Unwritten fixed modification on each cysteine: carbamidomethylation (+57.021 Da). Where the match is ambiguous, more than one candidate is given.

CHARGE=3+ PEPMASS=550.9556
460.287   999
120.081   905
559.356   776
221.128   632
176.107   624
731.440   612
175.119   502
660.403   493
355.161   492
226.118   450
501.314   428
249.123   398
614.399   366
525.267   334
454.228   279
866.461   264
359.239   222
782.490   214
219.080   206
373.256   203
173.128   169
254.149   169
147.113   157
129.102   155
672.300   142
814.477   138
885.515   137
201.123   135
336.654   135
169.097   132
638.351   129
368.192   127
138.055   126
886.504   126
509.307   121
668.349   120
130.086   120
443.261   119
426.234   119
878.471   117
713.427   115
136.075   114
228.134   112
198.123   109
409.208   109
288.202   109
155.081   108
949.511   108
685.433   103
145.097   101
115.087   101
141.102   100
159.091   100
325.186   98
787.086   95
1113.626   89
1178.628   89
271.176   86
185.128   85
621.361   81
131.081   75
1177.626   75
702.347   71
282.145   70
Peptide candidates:
1) FTPQEVAM[Oxidation]ATVTALR [99%]
PTMs: oxidation on M8 | Molecular formula: C72H119N19O23S | Precursor mass error: +0.2 ppm | Bonds covered: 11 of 14 | From protein: Fructose-bisphosphate aldolase (aldob, A0A8C4EGH7) | Position in protein: 292-306 | Protein's organism: Dicentrarchus labrax | Order not fixed by the main ion series: F1-T2, P3-Q4, E5-V6
Fragment ions:
460.287   999 y4
120.081   905 imm F
559.356   776 y5
221.128   632 a2
176.107   624 ?
731.440   612 y7
175.119   502 y1
660.403   493 y6
355.161   492 internal PQE
226.118   450 internal PQ
501.314   428 ?
249.123   398 b2
614.399   366 ?
525.267   334 internal PQEVA
454.228   279 internal PQEV
866.461   264 ?
359.239   222 y3
782.490   214 ?
219.080   206 internal AM[Oxidation]
373.256   203 ?
173.128   169 internal TV-CO
254.149   169 ?
147.113   157 ?
129.102   155 ?
672.300   142 internal PQEVAM[Oxidation]
814.477   138 y8-CH4SO
885.515   137 y9-CH4SO
201.123   135 internal TV
336.654   135 ?
169.097   132 ?
638.351   129 ?
368.192   127 ?
138.055   126 ?
886.504   126 ?
509.307   121 ?
668.349   120 ?
130.086   120 ?
443.261   119 y4-NH3
426.234   119 ?
878.471   117 y8
713.427   115 y7-H2O
136.075   114 ?
228.134   112 ?
198.123   109 internal PQ-CO
409.208   109 ?
288.202   109 y2
155.081   108 ?
949.511   108 y9
685.433   103 ?
145.097   101 ?
115.087   101 ?
141.102   100 ?
159.091   100 ?
325.186   98 ?
787.086   95 ?
1113.626   89 y11-CH4SO
1178.628   89 y11 iso1
271.176   86 y2-NH3
185.128   85 internal AL
621.361   81 ?
131.081   75 ?
1177.626   75 y11
702.347   71 b6
282.145   70 ?

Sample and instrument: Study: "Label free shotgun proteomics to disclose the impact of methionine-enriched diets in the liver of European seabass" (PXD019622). Organism(s): Dicentrarchus labrax. The sample: material: liver; time: 85 days of feeding. Digestion protease: trypsin. Instrument | Q Exactive.